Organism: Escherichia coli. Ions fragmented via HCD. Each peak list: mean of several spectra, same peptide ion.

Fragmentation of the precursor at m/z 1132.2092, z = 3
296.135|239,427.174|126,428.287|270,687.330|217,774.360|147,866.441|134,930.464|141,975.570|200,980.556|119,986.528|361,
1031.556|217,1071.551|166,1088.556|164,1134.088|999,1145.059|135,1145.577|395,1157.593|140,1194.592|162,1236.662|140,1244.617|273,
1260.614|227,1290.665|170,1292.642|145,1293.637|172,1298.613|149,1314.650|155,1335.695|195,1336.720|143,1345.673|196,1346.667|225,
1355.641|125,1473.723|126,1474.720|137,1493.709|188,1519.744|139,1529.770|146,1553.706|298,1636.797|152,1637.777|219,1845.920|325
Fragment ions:
mz,ion
986.53,y8
1157.59,y10 +GN
1244.62,y11 +S
1345.67,y12 +T
1473.72,y13 +Q
1636.80,y14 +Y
296.14,b3 +ASH
427.17,b4 +M
687.33,b6 +FL
774.36,b7 +S
866.44,y15-H2O++
1346.67,y12 M+1
1474.72,y13 M+1
1637.78,y14 M+1
ID: ASHMFLSPDKNGQMTIYQTSGNPYGHIIMR [strong]
Mods: none
Monoisotopic mass: 3393.6057 Da
Intensity explained: 32%
Bonds covered: 10 of 29
Source protein: Phospho-2-dehydro-3-deoxyheptonate aldolase, Trp-sensitive (aroH, P00887)
Location: 204-233
Stretches of unproven order: A1-H3, F5-L6, P8-I16, G21-N22, P23-R30